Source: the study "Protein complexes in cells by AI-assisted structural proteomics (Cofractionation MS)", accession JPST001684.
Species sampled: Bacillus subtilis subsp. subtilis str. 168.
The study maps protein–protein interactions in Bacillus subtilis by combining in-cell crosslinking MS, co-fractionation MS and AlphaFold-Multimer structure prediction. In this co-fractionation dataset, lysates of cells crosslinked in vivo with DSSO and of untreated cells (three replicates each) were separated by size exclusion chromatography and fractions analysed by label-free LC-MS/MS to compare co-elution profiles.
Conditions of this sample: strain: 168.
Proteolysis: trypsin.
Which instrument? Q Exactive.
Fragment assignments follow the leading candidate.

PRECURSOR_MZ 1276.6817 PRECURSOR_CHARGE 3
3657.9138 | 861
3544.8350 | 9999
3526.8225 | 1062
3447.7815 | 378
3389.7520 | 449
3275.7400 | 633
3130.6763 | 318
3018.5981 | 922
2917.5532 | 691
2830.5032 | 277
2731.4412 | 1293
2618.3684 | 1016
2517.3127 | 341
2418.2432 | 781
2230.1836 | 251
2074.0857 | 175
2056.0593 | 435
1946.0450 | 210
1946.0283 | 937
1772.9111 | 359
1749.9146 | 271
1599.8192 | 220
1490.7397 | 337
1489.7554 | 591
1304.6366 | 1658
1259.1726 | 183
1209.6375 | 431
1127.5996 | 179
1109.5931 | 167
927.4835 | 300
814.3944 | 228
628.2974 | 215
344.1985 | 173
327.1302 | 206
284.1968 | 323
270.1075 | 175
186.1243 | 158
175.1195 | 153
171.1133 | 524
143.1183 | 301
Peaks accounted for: 175.12 y1+, 1304.64 y11+, 1489.76 y13+, 1749.91 y15+, 1946.03 y17+, 2074.09 y18+, 2230.18 y20+, 2418.24 y22+, 1209.64 y22++, 2517.31 y23+, 1259.17 y23++, 2618.37 y24+, 2731.44 y25+, 2830.50 y26+, 2917.55 y27+, 3018.60 y28+, 3275.74 y31+, 3447.78 y33+, 3544.84 y34+, 1772.91 y34++, 3657.91 y35+, 171.11 b2+, 284.20 b3+, 2056.06 y18-H2O+, 3526.82 y34-H2O+, 143.12 a2+, 186.12 GK internal, 270.11 PGN[Deamidated] internal, 327.13 PGN[Deamidated]G internal, 344.20 PVF internal
Candidates, best first:
  GLLPGN[Deamidated]GSLTSVLTVSTGVQPVFIGKPESIIMEQAMR	probable
Chemical formula: C169H283N43O53S2; Calculated monoisotopic mass: 3827.0213 Da; Bond coverage: 18 of 36; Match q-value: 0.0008; Order not fixed by the main ion series: G1-L2, G5-N6, G7-L9, S16-T17, G18-V19, P21-V22, F23-I24, G25-K26, P27-M36